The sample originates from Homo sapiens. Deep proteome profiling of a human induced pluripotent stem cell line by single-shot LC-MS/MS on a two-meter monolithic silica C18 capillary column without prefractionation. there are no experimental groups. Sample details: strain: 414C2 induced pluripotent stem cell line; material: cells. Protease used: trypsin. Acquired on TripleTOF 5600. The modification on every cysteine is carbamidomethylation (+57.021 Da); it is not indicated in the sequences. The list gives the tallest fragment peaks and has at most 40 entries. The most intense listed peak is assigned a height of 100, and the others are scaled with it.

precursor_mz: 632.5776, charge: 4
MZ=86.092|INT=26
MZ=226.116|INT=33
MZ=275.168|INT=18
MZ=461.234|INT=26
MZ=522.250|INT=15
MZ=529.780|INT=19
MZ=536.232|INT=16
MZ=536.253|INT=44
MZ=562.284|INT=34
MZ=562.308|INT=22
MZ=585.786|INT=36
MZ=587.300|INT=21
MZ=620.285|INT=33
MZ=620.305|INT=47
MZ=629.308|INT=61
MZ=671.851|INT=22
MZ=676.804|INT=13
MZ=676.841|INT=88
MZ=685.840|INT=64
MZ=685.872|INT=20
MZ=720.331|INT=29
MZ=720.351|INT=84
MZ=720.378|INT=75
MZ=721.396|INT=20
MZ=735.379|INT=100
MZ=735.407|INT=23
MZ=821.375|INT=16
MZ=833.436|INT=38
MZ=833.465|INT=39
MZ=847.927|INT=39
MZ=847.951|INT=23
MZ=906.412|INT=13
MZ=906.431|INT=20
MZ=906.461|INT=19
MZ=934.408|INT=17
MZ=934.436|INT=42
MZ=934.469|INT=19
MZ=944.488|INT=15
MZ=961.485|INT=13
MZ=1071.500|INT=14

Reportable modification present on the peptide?
None to report.

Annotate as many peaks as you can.
y2 +QK at 275.17 | y4 +GE at 461.23 | y5 +T at 562.28 | y7 +SA at 720.35 | y8 +L at 833.44 | y9 +Q at 961.49 | y10 2+ +P at 529.78 | b7 at 934.41 | b8 2+ +H at 536.25 | b9 2+ +V at 585.79 | b11 2+ +SL at 685.84 | b12 2+ +V at 735.38 | b14 2+ +PQ at 847.93 | y14-NH3 2+ at 720.38 | b10-H2O 2+ at 620.29 | b11-H2O 2+ at 676.84 | a7 at 906.43

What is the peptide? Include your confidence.
1. RENFCNIHVSLVPQLSATGEQK (very strong, 99%)

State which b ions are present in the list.
b7, b8, b9, b11, b12 and b14.

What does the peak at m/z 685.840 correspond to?
m/z 685.840 is due to b11 2+, that is, the first 11 residues (RENFCNIHVSL), charge 2+.

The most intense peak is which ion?
m/z 735.379: b12 2+, the first 12 residues (RENFCNIHVSLV), charge 2+.